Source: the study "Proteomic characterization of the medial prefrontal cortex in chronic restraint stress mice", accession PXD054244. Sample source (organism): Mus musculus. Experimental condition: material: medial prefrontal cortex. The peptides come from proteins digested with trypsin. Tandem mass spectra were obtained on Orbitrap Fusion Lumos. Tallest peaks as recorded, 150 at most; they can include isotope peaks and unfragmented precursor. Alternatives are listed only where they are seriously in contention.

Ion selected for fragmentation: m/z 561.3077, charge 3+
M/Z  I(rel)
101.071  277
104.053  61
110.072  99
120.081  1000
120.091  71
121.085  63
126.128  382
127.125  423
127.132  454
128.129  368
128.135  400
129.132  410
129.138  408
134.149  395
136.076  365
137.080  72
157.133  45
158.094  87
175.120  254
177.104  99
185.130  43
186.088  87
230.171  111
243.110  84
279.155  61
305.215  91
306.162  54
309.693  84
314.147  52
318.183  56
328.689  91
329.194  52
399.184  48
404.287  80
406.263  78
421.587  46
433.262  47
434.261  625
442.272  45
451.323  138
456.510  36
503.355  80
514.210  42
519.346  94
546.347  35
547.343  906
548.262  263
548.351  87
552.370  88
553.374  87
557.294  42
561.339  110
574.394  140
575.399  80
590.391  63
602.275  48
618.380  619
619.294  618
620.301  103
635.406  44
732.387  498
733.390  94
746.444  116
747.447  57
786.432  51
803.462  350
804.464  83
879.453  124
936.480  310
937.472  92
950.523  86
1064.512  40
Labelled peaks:
* 175.120 = y1
* 306.162 = y2
* 548.262 = y4
* 619.294 = y5
* 732.387 = y6
* 879.453 = y7
* 936.480 = y8
* 1064.512 = y9
* 434.261 = b1
* 547.343 = b2
* 618.380 = b3
* 746.444 = b4
* 803.462 = b5
* 950.523 = b6
* 158.094 = y1-NH3
* 602.275 = y5-NH3
* 786.432 = b5-NH3
* 406.263 = a1
* 519.346 = a2
* 590.391 = a3
* 157.133 = LA-CO internal
* 185.130 = LA internal
* 186.088 = QG internal
* 243.110 = NQ internal
* 314.147 = ANQ internal
* 318.183 = GFL internal
* 101.071 = immonium Q
* 104.053 = immonium M
* 120.081 = immonium F
* 305.215 = tag ion
* 126.128 = reporter ion
* 127.125 = reporter ion
* 127.132 = reporter ion
* 128.129 = reporter ion
* 128.135 = reporter ion
* 129.132 = reporter ion
* 129.138 = reporter ion
* 134.149 = reporter ion
* 121.085 = immonium F iso1
* 548.351 = b2 iso1
* 620.301 = y5 iso1
* 733.390 = y6 iso1
* 747.447 = b4 iso1
* 804.464 = b5 iso1
Candidate: (tmtpro)-ELAQGFLANQMR, 0.99
Modified residues: a TMTpro tag on the N-terminus; Monoisotopic mass: 1680.8942 Da; Backbone bonds with an ion: 10 of 11; From protein: RB1-inducible coiled-coil protein 1 (Rb1cc1, Q9ESK9); Taxon: Mus musculus; Stretches of unproven order: N9-Q10